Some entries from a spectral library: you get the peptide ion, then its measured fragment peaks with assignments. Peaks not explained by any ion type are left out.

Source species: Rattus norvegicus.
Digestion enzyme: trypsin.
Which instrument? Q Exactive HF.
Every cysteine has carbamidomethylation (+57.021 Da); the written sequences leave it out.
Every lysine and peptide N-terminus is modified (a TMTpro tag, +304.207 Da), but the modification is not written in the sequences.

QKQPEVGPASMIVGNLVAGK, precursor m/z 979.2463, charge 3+
305.2144 14 tag ion
433.2723 8 b1
451.3199 25 y1
579.3787 95 y3
678.4473 70 y4
791.5310 22 y5
865.5753 17 b2
905.5750 19 y6
962.5963 73 y7
965.6384 10 a3
993.6339 74 b3
1061.6658 43 y8
1174.7489 15 y9
1191.7354 13 a5
1219.7299 71 b5
1290.8040 17 a6
1318.7981 94 b6
1375.8193 67 b7
1472.8730 9 b8
1515.9147 11 a9
1543.9086 51 b9
1602.9438 17 a10
1612.9301 43 b10-H2O
1617.9325 11 y14
1630.9408 96 b10
1733.9880 22 a11
1743.9701 67 b11-H2O
1761.9816 98 b11
1847.0713 15 a12
1857.0546 8 b12-H2O
1875.0651 100 b12
1974.1355 46 b13
2031.1541 19 b14
2117.2004 10 a15
2145.1978 38 b15
2258.2852 24 b16
Confidence: almost certain

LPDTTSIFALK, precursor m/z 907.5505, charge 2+
120.0808 10 Imm-F
305.2146 30 tag ion
390.3039 35 a1
418.2987 100 b1
451.3201 38 y1
564.4045 23 y2
630.3787 17 b3
635.4415 23 y3
731.4266 6 b4
782.5102 36 y4
832.4748 6 b5
895.5941 4 y5
896.5975 5 y5 M+1
901.4958 9 b6-H2O
919.5053 15 b6
982.6268 5 y6
1004.5982 4 a7
1014.5798 10 b7-H2O
1032.5905 14 b7
1083.6743 7 y7
1179.6602 14 b8
1184.7228 13 y8
1250.6974 16 b9
1363.7819 10 b10
1378.7937 4 y10-H2O
1396.8025 58 y10
1814.0920 86 precursor
Confidence: almost certain

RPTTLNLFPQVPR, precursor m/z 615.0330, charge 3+
112.0869 13 Imm-R-NH3
120.0808 60 Imm-F
175.1189 26 y1
272.1718 23 y2
305.2144 28 tag ion
325.1870 17 int PQV
596.3515 98 y5
743.4209 36 y6
856.5087 12 y7
970.5485 34 y8
987.5902 44 b6
1072.6816 38 a7
1083.6313 16 y9
1100.6750 57 b7
1219.7473 22 a8
1247.7449 71 b8
1472.8564 19 b10
1843.0858 100 precursor
Confidence: almost certain

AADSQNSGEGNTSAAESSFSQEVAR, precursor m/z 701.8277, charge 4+
120.0808 51 Imm-F
175.1189 41 y1
216.0979 22 int SQ
246.1562 15 y2
305.2145 56 tag ion
345.2243 17 y3
348.2567 26 a1
376.2516 65 b1
447.2887 41 b2
474.2671 15 y4
562.3159 100 b3
602.3262 22 y5
631.3368 27 b4-H2O
649.3471 36 b4
689.3580 66 y6
749.4146 14 a5
759.3967 17 b5-H2O
777.4064 52 b5
836.4261 48 y7
891.4488 18 b6
923.4564 43 y8
1010.4907 72 y9
1121.5223 12 y10-H2O
1139.5323 39 y10
1210.5696 33 y11
1281.6028 16 y12
1368.6392 14 y13
Confidence: almost certain